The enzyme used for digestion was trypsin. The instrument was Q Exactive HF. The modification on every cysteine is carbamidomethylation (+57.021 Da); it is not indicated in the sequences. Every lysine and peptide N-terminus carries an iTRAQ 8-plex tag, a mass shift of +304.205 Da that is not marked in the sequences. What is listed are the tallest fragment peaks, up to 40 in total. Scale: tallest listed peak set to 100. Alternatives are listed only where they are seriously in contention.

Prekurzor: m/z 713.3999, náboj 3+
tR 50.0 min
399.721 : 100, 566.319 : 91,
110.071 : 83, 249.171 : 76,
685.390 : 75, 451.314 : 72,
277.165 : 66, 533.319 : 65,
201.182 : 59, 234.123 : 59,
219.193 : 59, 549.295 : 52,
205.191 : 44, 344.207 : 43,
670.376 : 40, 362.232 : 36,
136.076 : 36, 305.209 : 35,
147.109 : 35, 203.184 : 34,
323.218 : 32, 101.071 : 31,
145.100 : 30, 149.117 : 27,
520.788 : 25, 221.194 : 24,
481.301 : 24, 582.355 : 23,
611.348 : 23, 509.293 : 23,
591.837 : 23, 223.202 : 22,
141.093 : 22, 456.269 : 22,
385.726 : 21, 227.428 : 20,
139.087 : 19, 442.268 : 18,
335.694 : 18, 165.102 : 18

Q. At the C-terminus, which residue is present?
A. Lysine [K].

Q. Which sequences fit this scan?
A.
- LN[Deamidated]HQLEGLAFQMK [98%]

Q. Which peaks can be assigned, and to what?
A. 451.314 y1, 582.355 y2, 533.319 b2, 670.376 b3, 335.694 b3++, 399.721 b4++, 456.269 b5++, 520.788 b6++, 549.295 b7++, 101.071 imm Q, 110.071 imm H, 305.209 whole tag

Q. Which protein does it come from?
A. Apolipoprotein A-IV (A0A8C2NWY7), residues 363 to 375 (not unique: other genes encoding it, 1).

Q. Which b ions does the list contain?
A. b2, b3, b4, b5, b6 and b7.

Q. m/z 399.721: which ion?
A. m/z 399.721 corresponds to b4++, i.e. the first 4 residues (LNHQ), charge 2+.

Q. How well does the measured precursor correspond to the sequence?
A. Calculated m/z 713.4011 implies an error of -1.7 ppm.